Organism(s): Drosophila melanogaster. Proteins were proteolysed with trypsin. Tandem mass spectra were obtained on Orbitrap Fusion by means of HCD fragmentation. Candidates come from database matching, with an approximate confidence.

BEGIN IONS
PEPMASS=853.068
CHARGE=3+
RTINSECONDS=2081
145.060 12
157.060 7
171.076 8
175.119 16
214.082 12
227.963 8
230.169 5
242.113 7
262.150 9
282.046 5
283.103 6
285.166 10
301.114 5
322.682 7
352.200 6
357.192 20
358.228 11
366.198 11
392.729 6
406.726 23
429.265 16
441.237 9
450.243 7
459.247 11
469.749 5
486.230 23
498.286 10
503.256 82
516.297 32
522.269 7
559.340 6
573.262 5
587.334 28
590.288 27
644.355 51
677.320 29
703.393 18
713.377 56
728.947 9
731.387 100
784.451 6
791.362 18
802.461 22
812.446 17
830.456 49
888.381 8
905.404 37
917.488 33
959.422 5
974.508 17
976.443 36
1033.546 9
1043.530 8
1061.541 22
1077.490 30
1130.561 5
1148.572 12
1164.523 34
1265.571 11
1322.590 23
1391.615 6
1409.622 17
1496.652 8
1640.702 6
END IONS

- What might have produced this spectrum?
  [+229.1629]-GAASAGSVSGSSSGTSTANNSSPGSSR 99%

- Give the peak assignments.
  175.119: y1, 262.150: y2, 503.256: y5, 590.288: y6, 677.320: y7, 791.362: y8, 905.404: y9, 976.443: y10, 1077.490: y11, 1164.523: y12, 1265.571: y13, 1322.590: y14, 1409.622: y15, 1496.652: y16, 1640.702: y18, 358.228: b2, 429.265: b3, 516.297: b4, 587.334: b5, 644.355: b6, 731.387: b7, 830.456: b8, 917.488: b9, 974.508: b10, 1061.541: b11, 1148.572: b12, 486.230: y5-NH3, 573.262: y6-NH3, 888.381: y9-NH3, 959.422: y10-NH3, 1391.615: y15-H2O, 498.286: b4-H2O, 713.377: b7-H2O, 812.446: b8-H2O, 1043.530: b11-H2O, 1130.561: b12-H2O, 559.340: a5, 703.393: a7, 802.461: a8, 1033.546: a11, 145.060: int. GS, 242.113: int. SPG, 230.169: intact tag

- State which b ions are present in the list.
  b2, b3, b4, b5, b6, b7, b8, b9, b10, b11 and b12.

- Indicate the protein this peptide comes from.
  Blue cheese (bchs, Q9VML2), residues 9 to 35.